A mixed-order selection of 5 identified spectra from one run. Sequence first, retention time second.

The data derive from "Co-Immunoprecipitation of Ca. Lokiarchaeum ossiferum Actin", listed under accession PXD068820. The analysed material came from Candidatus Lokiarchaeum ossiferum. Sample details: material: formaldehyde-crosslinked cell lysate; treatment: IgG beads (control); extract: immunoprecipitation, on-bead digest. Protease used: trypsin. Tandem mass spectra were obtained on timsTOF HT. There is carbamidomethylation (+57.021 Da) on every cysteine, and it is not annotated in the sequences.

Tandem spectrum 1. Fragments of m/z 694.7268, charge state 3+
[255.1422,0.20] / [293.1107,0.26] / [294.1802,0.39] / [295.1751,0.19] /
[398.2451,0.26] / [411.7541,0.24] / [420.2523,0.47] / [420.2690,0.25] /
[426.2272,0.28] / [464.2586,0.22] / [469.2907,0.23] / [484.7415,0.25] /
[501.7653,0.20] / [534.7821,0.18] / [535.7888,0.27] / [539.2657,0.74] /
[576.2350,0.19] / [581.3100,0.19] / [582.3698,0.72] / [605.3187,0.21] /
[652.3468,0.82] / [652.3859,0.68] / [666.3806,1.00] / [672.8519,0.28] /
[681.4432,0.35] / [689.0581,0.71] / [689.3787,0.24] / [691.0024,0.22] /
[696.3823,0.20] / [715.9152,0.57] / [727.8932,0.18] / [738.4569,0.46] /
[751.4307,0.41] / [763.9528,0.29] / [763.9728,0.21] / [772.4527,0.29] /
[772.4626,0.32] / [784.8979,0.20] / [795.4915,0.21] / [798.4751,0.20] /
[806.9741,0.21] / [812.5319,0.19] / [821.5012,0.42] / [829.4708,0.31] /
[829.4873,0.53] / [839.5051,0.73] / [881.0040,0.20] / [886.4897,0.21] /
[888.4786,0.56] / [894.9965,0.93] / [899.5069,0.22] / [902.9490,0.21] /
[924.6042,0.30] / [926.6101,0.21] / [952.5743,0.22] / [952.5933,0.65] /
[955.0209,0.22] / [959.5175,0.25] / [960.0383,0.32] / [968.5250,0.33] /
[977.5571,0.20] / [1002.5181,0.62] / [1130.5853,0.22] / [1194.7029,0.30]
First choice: RQIALVGTLQNHVLNMFK - 0.99
Fragment ions:
y2: 294.1802
b3: 398.2451
b8++: 420.2523
int. NHVL: 464.2586
b4: 469.2907
y8++: 501.7653
y4: 539.2657
b5: 582.3698
y5: 652.3468
b12++: 666.3806
y11++: 672.8519
b6: 681.4432
prec-NH3+++: 689.0581
b13++: 715.9152
b7: 738.4569
y6: 751.4307
b14-NH3++: 763.9528
b14++: 772.4527
b8-H2O: 821.5012
b15++: 829.4708
b8: 839.5051
b16-NH3++: 886.4897
y7: 888.4786
b16++: 894.9965
y16++: 899.5069
a9: 924.6042
b9: 952.5933
y17-NH3++: 955.0209
b17-H2O++: 959.5175
b17-NH3++: 960.0383
b17++: 968.5250
y8: 1002.5181
y9: 1130.5853
b11: 1194.7029
tR = 55.4 min

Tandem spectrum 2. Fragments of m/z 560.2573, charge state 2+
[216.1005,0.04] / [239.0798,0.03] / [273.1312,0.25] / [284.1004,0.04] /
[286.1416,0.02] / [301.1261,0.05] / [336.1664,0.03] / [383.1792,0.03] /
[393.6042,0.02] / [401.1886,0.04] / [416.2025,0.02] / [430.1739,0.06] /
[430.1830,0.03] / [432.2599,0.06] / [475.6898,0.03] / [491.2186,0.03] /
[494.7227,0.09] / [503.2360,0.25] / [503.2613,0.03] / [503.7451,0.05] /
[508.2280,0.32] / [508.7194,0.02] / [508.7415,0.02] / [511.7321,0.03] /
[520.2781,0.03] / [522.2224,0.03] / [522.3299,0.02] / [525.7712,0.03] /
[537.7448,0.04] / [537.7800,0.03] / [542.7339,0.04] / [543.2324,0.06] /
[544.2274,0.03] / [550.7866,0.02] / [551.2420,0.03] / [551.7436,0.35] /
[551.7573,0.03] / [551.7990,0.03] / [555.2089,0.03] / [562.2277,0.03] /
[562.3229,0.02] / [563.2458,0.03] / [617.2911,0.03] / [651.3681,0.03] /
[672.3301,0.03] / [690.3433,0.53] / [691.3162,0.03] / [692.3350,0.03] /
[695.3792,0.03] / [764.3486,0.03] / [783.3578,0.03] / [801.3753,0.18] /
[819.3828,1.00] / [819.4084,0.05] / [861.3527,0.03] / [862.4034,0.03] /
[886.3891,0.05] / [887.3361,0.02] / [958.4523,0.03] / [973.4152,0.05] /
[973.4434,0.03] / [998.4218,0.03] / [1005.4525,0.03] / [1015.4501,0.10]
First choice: NWEEEREK - 0.98
Fragment ions:
a2: 273.1312
b2-NH3: 284.1004
b2: 301.1261
y6-H2O++: 401.1886
b3: 430.1739
y3: 432.2599
y7-NH3++: 494.7227
y7++: 503.2360
prec-H2O++: 551.2420
prec-NH3++: 551.7436
y5-H2O: 672.3301
y5: 690.3433
y6-H2O: 801.3753
y6: 819.3828
b7: 973.4152
y7: 1005.4525
tR = 15.8 min

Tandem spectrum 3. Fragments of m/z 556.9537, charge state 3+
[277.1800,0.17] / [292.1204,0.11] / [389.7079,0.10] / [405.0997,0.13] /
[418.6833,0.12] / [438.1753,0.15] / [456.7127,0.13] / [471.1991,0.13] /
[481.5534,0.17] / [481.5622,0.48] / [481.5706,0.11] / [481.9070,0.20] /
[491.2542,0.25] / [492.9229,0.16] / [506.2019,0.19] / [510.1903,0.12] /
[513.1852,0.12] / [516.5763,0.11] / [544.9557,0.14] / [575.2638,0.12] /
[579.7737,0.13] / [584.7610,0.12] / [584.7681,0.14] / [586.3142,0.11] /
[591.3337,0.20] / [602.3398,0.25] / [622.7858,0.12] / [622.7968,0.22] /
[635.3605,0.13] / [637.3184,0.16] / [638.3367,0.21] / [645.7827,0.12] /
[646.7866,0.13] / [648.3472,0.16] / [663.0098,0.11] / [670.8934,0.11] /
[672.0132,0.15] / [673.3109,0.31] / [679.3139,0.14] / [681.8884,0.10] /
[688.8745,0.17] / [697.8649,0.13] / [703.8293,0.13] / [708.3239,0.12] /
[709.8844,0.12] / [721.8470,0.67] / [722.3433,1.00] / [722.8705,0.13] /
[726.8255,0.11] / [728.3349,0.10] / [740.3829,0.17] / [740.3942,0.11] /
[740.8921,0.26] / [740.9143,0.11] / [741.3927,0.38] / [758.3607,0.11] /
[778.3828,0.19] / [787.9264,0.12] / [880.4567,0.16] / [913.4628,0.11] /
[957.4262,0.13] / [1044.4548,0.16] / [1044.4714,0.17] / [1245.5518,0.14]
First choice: IIPTSLSSNHIDDEK - 0.99
Fragment ions:
y13+++: 481.5622
y4: 506.2019
y11++: 622.7968
y12++: 673.3109
y13++: 721.8470
y13++ M+1: 722.3433
y14++: 778.3828
y8: 957.4262
y9: 1044.4548
tR = 32.3 min

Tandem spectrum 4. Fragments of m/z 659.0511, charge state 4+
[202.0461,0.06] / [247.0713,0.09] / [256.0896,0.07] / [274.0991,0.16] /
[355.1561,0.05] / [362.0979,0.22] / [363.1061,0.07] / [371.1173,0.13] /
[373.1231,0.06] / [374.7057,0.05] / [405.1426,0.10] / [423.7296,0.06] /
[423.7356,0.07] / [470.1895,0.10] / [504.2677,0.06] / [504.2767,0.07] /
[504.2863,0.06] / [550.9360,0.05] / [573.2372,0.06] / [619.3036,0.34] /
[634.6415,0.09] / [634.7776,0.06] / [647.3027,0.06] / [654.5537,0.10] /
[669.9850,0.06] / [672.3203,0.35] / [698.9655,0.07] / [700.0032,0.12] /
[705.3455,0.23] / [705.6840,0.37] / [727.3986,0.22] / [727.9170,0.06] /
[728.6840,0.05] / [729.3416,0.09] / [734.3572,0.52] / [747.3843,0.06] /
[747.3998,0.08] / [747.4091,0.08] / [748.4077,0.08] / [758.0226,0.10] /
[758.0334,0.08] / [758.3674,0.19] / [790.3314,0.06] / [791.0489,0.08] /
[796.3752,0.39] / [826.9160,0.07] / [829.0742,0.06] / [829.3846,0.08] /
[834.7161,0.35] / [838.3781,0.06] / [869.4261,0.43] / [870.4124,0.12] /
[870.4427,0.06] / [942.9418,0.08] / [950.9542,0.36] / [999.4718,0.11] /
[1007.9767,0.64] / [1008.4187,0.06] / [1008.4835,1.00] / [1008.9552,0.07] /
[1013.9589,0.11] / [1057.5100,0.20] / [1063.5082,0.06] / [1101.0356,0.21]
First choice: MDDASVNYSEERFNEVKDEVTR - 0.99
Fragment ions:
b2: 247.0713
b3: 362.0979
y7++: 423.7356
y4: 504.2767
y13+++: 550.9360
y5: 619.3036
prec-H2O++++: 654.5537
y16+++: 672.3203
y17+++: 705.3455
y17+++ M+1: 705.6840
y18+++: 734.3572
y6: 747.3998
y19+++: 758.0334
y19+++ M+1: 758.3674
y20+++: 796.3752
y21+++: 834.7161
y14++: 869.4261
y15++: 950.9542
y16-NH3++: 999.4718
y16++: 1007.9767
y16++ M+1: 1008.4835
y17++: 1057.5100
y18++: 1101.0356
tR = 42.1 min

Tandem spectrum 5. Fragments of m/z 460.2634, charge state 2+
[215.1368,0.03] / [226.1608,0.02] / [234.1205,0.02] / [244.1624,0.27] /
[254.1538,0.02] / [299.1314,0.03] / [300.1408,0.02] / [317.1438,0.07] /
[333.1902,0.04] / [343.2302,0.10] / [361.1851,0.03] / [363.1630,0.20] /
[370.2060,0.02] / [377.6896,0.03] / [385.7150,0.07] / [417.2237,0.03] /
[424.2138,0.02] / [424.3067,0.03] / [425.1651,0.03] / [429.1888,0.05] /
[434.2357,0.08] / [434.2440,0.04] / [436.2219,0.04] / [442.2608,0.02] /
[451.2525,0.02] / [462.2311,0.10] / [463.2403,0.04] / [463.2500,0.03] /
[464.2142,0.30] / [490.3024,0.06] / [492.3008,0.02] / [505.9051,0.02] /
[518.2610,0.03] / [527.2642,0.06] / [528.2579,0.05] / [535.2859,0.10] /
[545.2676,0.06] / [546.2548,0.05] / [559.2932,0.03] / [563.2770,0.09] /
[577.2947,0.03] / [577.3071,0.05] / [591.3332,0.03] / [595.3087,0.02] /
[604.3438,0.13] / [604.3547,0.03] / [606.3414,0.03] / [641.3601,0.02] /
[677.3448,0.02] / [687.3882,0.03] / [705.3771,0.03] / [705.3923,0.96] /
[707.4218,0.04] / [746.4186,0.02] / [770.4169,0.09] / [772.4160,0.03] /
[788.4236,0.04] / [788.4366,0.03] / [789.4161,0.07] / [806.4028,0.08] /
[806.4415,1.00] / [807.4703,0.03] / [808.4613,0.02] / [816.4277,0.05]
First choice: ITTNFVPK - 0.99
Fragment ions:
b2: 215.1368
y2: 244.1624
int. TTN-H2O: 299.1314
int. TTN: 317.1438
y3: 343.2302
int. NFV: 361.1851
int. TNF: 363.1630
prec-H2O++: 451.2525
int. TNFV: 462.2311
int. TTNF: 464.2142
y4: 490.3024
b5-H2O: 559.2932
b5: 577.2947
y5: 604.3438
y6-H2O: 687.3882
y6: 705.3923
y7-H2O: 788.4366
y7-NH3: 789.4161
y7: 806.4415
tR = 31.7 min